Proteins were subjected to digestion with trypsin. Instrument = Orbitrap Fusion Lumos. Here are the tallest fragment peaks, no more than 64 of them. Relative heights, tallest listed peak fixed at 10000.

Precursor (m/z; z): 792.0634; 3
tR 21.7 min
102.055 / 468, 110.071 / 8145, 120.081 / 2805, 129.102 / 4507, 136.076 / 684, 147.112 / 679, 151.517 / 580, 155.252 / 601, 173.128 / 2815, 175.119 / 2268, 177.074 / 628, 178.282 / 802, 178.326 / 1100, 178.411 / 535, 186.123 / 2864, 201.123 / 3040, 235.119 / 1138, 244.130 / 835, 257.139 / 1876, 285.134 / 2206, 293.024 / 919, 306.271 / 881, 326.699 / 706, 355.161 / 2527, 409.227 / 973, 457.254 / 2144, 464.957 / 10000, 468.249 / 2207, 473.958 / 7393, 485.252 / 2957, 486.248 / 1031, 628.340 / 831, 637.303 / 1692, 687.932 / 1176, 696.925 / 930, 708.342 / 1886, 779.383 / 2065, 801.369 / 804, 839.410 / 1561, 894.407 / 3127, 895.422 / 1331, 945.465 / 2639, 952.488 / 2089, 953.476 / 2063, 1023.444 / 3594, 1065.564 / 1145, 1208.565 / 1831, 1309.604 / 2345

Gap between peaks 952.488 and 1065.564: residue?
With a residue mass of 113.084, leucine or isoleucine (L/I) matches the gap of 113.076.

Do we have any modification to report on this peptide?
Nope.

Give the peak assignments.
* 175.119 = y1 +R
* 409.227 = y3 +YA
* 637.303 = y5 +NN
* 708.342 = y6 +A
* 779.383 = y7 +A
* 894.407 = y8 +D
* 1023.444 = y9 +E
* 1208.565 = y11 +GK
* 1309.604 = y12 +T
* 945.465 = y17(2+)
* 201.123 = b2 +SL
* 485.252 = b4 +FH
* 839.410 = b7 +PEQ
* 952.488 = b8 +L
* 1065.564 = b9 +I
* 173.128 = a2
* 457.254 = a4
* 186.123 = GK internal
* 235.119 = HP internal
* 257.139 = FH-28 internal
* 285.134 = FH internal
* 355.161 = PEQ internal
* 102.055 = immonium E
* 110.071 = immonium H
* 120.081 = immonium F
* 136.076 = immonium Y

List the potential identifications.
SLFHPEQLITGKEDAANNYAR
Probability: 99%
Alternatives: -

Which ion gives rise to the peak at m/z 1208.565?
The peak at m/z 1208.565 comes from y11, that is, the last 11 residues (GKEDAANNYAR), charge 1+.

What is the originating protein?
Tubulin alpha chain (tubal3.L, Q91831), residues 85 to 105; number of other genes with the same peptide: 4.